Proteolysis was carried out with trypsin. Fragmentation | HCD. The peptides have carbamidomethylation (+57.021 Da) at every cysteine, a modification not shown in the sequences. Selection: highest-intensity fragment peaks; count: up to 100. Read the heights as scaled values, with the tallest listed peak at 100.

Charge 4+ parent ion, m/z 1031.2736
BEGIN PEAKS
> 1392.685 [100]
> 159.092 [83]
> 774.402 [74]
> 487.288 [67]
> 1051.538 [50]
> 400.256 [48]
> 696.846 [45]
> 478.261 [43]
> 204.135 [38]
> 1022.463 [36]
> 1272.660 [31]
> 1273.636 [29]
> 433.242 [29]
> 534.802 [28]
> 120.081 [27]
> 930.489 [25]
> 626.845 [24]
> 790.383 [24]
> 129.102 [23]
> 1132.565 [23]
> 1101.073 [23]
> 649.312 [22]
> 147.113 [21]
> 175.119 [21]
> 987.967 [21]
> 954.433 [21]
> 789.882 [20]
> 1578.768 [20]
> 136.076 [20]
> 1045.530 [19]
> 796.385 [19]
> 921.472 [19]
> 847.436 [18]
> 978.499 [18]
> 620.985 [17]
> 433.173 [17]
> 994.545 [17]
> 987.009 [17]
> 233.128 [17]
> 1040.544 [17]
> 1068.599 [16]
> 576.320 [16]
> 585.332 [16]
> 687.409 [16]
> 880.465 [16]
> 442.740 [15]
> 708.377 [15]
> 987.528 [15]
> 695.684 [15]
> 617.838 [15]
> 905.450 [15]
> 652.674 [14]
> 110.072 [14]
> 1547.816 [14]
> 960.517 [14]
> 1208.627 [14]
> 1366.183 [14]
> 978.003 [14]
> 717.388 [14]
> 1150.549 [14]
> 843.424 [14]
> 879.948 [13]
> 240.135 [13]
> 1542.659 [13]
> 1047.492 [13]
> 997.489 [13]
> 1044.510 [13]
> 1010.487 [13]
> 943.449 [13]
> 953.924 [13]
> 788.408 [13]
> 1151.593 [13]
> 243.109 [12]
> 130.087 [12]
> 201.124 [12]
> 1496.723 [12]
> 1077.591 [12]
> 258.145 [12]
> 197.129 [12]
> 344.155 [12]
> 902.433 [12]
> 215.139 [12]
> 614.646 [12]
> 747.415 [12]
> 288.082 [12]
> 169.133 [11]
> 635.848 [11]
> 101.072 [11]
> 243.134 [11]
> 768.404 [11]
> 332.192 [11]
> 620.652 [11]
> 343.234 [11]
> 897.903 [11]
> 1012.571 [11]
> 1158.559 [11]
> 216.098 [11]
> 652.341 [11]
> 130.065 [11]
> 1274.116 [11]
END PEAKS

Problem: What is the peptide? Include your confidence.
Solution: RVFSVGTHAITTYNPNTLEVTNQWPYGDICSISPVGK (0.99)

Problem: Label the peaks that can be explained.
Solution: 147.113 [y1] | 204.135 [y2] | 400.256 [y4] | 487.288 [y5] | 687.409 [y7] | 847.436 [y8] | 960.517 [y9] | 1132.565 [y11] | 1392.685 [y13] | 696.846 [y13^2] | 1578.768 [y14] | 789.882 [y14^2] | 747.415 [b7] | 442.740 [b8^2] | 478.261 [b9^2] | 1068.599 [b10] | 534.802 [b10^2] | 585.332 [b11^2] | 635.848 [b12^2] | 717.388 [b13^2] | 1547.816 [b14] | 774.402 [b14^2] | 879.948 [b16^2] | 930.489 [b17^2] | 620.652 [b17^3] | 987.009 [b18^2] | 1051.538 [b19^2] | 1101.073 [b20^2] | 1151.593 [b21^2] | 1208.627 [b22^2] | 1272.660 [b23^2] | 997.489 [b26^3] | 129.102 [y1-18] | 130.087 [y1-17] | 902.433 [y16-17^2] | 120.081 [b2-17^2] | 576.320 [b11-18^2] | 626.845 [b12-18^2] | 708.377 [b13-18^2] | 921.472 [b17-18^2] | 978.003 [b18-18^2] | 978.499 [b18-17^2] | 169.133 [internal PV-28] | 197.129 [internal PV] | 201.124 [internal VT] | 215.139 [internal IT] | 216.098 [internal NT] | 240.135 [internal VGT-18] | 243.109 [internal NQ] | 243.134 [internal LE] | 258.145 [internal VGT] | 344.155 [internal TNQ] | 433.173 [internal PYGD] | 433.242 [internal VFSV] | 101.072 [imm(Q)] | 110.072 [imm(H)] | 136.076 [imm(Y)] | 159.092 [imm(W)] | 620.985 [b17^3 M+1] | 790.383 [y14^2 M+1]

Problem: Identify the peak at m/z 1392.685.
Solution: The peak at m/z 1392.685 is y13: the last 13 residues (PYGDICSISPVGK), charge 1+.

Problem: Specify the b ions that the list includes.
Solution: b7, b8, b9, b10, b11, b12, b13, b14, b16, b17, b18, b19, b20, b21, b22, b23 and b26.

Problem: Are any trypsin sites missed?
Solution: The enzyme failed to cut after R1, giving a count of 1.

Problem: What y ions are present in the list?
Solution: y1, y2, y4, y5, y7, y8, y9, y11, y13 and y14.